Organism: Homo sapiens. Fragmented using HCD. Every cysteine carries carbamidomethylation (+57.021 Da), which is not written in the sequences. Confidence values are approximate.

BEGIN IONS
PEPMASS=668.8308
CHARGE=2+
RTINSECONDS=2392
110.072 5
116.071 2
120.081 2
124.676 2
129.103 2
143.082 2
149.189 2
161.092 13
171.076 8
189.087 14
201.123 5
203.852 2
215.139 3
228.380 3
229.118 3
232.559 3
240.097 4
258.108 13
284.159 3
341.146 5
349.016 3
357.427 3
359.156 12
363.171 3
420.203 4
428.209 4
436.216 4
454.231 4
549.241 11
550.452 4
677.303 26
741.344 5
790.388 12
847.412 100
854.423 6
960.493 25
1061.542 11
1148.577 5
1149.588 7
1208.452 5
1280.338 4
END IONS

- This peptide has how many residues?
  Length: 12 residues.

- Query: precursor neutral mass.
  It is 1335.647 Da, since (m/z − 1.00728) × 2 gives that value.

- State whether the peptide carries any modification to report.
  No modifications to list.

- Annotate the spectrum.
  420.203 (y3 +NMR); 549.241 (y4 +E); 677.303 (y5 +Q); 790.388 (y6 +L); 847.412 (y7 +G); 960.493 (y8 +L); 1061.542 (y9 +T); 1148.577 (y10 +S); 189.087 (b2 +TS); 171.076 (b2-18); 258.108 (b3-18); 359.156 (b4-18); 161.092 (a2); 215.139 (internal-TL)

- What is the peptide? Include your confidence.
  TSSTLGLQENMR (prob. 99%)

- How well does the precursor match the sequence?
  Using the theoretical m/z of 668.8299, one obtains an error of +1.3 ppm.

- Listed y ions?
  y3, y4, y5, y6, y7, y8, y9 and y10.